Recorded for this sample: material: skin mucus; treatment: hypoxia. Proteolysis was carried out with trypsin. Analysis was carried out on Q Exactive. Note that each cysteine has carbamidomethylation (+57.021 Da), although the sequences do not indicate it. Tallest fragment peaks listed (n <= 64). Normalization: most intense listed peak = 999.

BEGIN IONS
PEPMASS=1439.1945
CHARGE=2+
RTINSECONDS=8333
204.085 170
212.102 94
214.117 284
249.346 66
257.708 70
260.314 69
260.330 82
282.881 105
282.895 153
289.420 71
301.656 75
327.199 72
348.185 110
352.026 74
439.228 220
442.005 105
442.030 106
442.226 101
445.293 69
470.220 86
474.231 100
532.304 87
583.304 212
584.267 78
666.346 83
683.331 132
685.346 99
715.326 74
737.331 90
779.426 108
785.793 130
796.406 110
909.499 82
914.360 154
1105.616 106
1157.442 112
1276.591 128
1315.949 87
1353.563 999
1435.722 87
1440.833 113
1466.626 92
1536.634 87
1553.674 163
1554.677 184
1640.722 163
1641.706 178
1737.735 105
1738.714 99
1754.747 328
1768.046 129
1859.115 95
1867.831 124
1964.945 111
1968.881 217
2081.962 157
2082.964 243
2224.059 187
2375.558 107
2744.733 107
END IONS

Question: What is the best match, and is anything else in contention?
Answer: VNIPDSGILTINSSLPVNECAEDYTR, almost certain

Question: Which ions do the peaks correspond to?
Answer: 214.117 b2, 327.199 b3, 439.228 y3, 470.220 int. PDSGI, 583.304 int. PDSGIL, 683.331 b7, 796.406 b8, 909.499 b9, 914.360 y7, 1105.616 b11-H2O, 1157.442 y9, 1353.563 y11, 1553.674 y13, 1554.677 y13 isotope, 1737.735 y15-NH3, 1754.747 y15, 1867.831 y16, 1968.881 y17, 2081.962 y18, 2082.964 y18 isotope

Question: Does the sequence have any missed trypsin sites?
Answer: Zero missed sites.

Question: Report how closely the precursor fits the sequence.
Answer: The error is -4.1 ppm, given a calculated m/z of 1439.2004.

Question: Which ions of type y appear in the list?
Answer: y3, y7, y9, y11, y13, y15, y16, y17 and y18.